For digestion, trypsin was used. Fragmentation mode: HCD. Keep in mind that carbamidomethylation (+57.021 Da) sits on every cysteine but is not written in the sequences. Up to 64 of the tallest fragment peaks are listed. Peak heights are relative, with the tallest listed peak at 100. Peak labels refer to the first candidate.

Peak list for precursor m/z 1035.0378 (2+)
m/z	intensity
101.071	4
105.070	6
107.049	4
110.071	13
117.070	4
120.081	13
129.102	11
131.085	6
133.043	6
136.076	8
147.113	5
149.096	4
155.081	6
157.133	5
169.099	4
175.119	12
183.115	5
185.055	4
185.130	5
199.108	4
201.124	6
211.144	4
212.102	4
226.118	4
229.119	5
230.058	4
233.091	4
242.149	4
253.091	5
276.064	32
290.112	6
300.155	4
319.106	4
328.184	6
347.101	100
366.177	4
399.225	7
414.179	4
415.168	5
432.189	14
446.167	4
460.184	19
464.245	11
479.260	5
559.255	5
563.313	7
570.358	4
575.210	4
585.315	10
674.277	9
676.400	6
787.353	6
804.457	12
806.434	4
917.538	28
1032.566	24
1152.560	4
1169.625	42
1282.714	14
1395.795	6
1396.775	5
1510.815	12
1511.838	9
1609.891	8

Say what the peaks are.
[(347.101, "b3"), (1169.625, "y10"), (276.064, "b2"), (917.538, "y8"), (1032.566, "y9"), (460.184, "b4"), (1282.714, "y11"), (432.189, "a4"), (110.071, "imm. H"), (1510.815, "y13"), (175.119, "y1"), (804.457, "y7"), (464.245, "y4"), (585.315, "y10^2"), (674.277, "b6"), (1609.891, "y14"), (563.313, "y5"), (399.225, "int. DAIV"), (201.124, "int. DL-CO"), (1395.795, "y12"), (328.184, "int. IVD"), (676.400, "y6"), (133.043, "a1"), (787.353, "b7"), (185.130, "int. AI"), (479.260, "int. DLIH"), (253.091, "int. HD"), (559.255, "b5"), (157.133, "int. AI-CO"), (229.119, "int. DL"), (366.177, "int. IHD"), (300.155, "int. DAI"), (242.149, "int. IQ"), (319.106, "a3"), (101.071, "imm. Q")]

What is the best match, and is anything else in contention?
* CDAIVDLIHDIQIVSTTR (very high, 99%)